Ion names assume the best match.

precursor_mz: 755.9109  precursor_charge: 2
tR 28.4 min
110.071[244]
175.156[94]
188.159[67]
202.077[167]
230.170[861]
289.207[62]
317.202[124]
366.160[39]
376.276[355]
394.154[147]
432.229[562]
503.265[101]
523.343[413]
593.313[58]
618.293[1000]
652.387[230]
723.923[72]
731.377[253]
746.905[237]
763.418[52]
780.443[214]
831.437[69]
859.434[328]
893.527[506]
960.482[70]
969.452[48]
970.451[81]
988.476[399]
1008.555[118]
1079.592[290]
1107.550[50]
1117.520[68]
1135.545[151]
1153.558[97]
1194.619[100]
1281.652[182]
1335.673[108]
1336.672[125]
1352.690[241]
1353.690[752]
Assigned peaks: y1 +K[TMT6plex] at 376.276, y2 +F at 523.343, y3 +E at 652.387, y4 +Q at 780.443, y5 +L at 893.527, y6 +D at 1008.555, y7 +A at 1079.592, y8 +D at 1194.619, b1 +[TMT6plex]-S at 317.202, b2 +D at 432.229, b3 +A at 503.265, b4 +D at 618.293, b5 +L at 731.377, b6 +Q at 859.434, b7 +E at 988.476, b8 +F at 1135.545, y4-NH3 at 763.418, a1 at 289.207, a6 at 831.437, a7 at 960.482, a8 at 1107.550, prec-H2O++ at 746.905, cleaved tag at 230.170
Putative peptide: [TMT6plex]-SDADLQEFK[TMT6plex] (99%)
Theoretical neutral mass: 1509.8081 Da
Backbone bonds with an ion: 8 of 8
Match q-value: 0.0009
Measured neutral mass: 1509.807 Da
Cleavage: one end was not made by the enzyme
Residues whose order the peaks leave open: none

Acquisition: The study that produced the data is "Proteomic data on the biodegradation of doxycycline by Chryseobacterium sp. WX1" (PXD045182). Biological source: Chryseobacterium sp. P567. Experimental condition: strain: WX1; material: cells; time: 24 h; medium: doxycycline degradation medium. Proteolysis: trypsin. Peptides were fragmented with HCD and the spectra were recorded on Orbitrap Exploris 480.